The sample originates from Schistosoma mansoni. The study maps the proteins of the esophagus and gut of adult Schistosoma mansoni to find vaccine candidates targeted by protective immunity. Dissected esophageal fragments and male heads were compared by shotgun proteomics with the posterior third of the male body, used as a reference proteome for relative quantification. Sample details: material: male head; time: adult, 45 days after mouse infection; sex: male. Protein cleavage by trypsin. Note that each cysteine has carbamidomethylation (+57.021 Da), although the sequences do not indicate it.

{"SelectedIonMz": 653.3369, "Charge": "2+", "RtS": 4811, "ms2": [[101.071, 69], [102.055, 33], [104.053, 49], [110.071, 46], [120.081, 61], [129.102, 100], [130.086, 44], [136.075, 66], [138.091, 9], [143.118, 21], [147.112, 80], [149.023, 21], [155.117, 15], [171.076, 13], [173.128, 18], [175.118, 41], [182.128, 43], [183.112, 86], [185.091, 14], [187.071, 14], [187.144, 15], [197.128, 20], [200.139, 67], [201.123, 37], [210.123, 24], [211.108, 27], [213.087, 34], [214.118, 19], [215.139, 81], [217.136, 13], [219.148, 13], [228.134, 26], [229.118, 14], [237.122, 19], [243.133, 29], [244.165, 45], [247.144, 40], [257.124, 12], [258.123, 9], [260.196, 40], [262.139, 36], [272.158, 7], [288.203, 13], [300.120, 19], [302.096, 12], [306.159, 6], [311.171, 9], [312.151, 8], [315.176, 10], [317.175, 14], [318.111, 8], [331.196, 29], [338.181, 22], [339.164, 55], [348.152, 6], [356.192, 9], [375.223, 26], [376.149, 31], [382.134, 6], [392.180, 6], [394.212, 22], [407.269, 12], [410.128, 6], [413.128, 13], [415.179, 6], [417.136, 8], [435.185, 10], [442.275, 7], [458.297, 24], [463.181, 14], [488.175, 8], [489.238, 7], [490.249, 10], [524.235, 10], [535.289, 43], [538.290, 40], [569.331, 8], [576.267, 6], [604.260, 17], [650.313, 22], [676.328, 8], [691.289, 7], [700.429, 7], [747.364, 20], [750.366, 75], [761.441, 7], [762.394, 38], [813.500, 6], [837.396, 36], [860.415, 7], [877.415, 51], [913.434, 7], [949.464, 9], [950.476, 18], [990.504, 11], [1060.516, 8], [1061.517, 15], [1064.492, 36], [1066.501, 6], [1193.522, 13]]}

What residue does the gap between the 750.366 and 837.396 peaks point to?
The gap equals 87.030 and corresponds to serine (S), which has a residue mass of 87.032.

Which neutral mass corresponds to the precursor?
Take the m/z, subtract 1.00728, multiply what remains by 2, and you get 1304.659 Da.

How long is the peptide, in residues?
Length: 11 residues.

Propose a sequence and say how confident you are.
QVQLSPDYLDK
Estimated confidence: 0.99

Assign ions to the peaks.
y1 (147.112), y2 (262.139), y3 (375.223), y4 (538.290), y6 (750.366), y7 (837.396), y8 (950.476), b2 (228.134), b3 (356.192), y1-18 (129.102), y1-17 (130.086), y9-17 (1061.517), b2-18 (210.123), b2-17 (211.108), b3-18 (338.181), b3-17 (339.164), b8-18 (913.434), a1 (101.071), a2 (200.139), internal SPD (300.120), internal PDY (376.149), internal DYL (392.180), internal SPDY (463.181), internal PDYLD (604.260), immonium Y (136.075)

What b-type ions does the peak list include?
b2 and b3.

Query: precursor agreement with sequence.
The expected m/z is 653.3379, making the error -1.5 ppm.

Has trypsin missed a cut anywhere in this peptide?
There are none.

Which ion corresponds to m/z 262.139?
Ion: y2. m/z: 262.139. Corresponds to the last 2 residues (DK), charge 1+.